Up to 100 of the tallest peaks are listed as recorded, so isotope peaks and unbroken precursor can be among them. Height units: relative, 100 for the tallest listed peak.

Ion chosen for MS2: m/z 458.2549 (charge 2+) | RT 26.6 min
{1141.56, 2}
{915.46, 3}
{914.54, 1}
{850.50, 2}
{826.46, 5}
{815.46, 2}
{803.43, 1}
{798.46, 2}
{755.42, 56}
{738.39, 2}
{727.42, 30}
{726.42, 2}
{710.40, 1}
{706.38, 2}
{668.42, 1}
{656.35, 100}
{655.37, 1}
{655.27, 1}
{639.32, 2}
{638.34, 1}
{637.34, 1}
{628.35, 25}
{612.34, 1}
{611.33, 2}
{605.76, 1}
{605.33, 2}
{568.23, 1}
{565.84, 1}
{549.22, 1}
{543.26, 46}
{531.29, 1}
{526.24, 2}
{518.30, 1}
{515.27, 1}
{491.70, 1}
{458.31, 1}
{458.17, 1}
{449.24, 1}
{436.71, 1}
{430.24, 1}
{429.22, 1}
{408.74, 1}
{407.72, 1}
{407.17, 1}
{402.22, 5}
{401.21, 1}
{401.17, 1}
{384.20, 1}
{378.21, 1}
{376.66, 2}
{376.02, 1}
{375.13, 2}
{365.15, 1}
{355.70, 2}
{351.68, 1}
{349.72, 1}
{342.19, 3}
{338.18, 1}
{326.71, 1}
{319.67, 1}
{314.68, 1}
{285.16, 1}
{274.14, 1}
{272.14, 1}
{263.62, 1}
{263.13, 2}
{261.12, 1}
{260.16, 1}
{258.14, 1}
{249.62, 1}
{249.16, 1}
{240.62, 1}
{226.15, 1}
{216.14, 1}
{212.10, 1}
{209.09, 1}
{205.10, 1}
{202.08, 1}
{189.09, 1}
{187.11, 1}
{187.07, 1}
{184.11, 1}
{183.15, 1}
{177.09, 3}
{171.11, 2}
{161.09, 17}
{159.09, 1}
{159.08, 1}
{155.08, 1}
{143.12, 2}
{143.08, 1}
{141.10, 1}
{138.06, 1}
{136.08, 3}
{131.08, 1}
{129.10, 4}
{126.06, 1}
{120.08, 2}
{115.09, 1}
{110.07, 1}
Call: RANSNLVAA
Estimated probability: 99%
Modifications: none; Monoisotopic mass: 914.4934 Da; Mass error: +2.0 ppm; Bonds covered: 6 of 8; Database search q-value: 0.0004; Protein: Colorectal mutant cancer protein (MCC, P23508); Position in protein: 767-775; Protein's organism: Homo sapiens; Residues whose order the peaks leave open: R1-N3
Fragment ions: 143.08 [y2-18]; 143.12 [internal VA-28]; 161.09 [y2]; 171.11 [internal VA]; 202.08 [internal NS]; 260.16 [y3]; 263.13 [b5-18^2+]; 263.62 [b5-17^2+]; 272.14 [b5^2+]; 319.67 [b6-18^2+]; 342.19 [b3]; 378.21 [b7^2+]; 429.22 [b4]; 515.27 [a5]; 526.24 [b5-17]; 543.26 [b5]; 628.35 [a6]; 639.32 [b6-17]; 656.35 [b6]; 727.42 [a7]; 738.39 [b7-17]; 755.42 [b7]; 798.46 [a8]; 826.46 [b8]

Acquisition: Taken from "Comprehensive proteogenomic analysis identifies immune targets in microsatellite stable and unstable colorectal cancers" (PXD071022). The sample was sourced from Homo sapiens. Conditions of this sample: material: primary tumor tissue (colon); clinical group: colorectal adenocarcinoma; extract: HLA class I peptides (W6/32 immunoprecipitation). Take into account that no protease digestion was applied to these peptides. Mass spectrometer used: Orbitrap Ascend.